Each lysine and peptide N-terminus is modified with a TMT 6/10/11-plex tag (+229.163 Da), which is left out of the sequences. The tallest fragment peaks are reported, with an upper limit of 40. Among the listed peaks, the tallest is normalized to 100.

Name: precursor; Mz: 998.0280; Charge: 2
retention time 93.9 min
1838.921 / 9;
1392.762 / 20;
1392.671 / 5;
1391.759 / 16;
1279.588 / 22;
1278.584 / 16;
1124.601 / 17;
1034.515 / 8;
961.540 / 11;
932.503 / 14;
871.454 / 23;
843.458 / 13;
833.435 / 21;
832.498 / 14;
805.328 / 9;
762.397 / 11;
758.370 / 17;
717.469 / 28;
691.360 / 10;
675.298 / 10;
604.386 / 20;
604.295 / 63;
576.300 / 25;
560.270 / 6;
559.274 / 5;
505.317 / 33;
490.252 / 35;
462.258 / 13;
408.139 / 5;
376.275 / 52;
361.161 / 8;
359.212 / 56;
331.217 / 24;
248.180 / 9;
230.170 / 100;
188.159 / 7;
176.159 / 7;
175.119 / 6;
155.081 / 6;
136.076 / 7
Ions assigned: 376.28: y1, 505.32: y2, 604.39: y3, 717.47: y4, 832.50: y5, 961.54: y6, 1124.60: y7, 1391.76: y10, 359.21: b1, 490.25: b2, 604.30: b3, 758.37: b5, 871.45: b6, 1034.52: b7, 1278.58: b9, 331.22: a1, 462.26: a2, 576.30: a3, 843.46: a6, 155.08: int PG, 408.14: int YED, 560.27: int PGLYE, 675.30: int PGLYED, 136.08: Imm-Y, 230.17: tag ion, 1279.59: b9 isotope, 1392.76: y10 isotope
Candidates, best first:
1. EMNPGLYEDLVEK (confident)
Mods: only the fixed ones; Mass error: -1.1 ppm; Intensity explained: 84%; Bond coverage: 11 of 12; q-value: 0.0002

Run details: Sample source (organism): Drosophila melanogaster. Recorded for this sample: run type: fraction series; strain: w1118; material: thorax (skeletal muscle), male; mixed conditions: age 1 week and 8 weeks; fraction: 8. Protease: trypsin. The mass spectrometer used was Orbitrap Fusion, with HCD as the fragmentation method.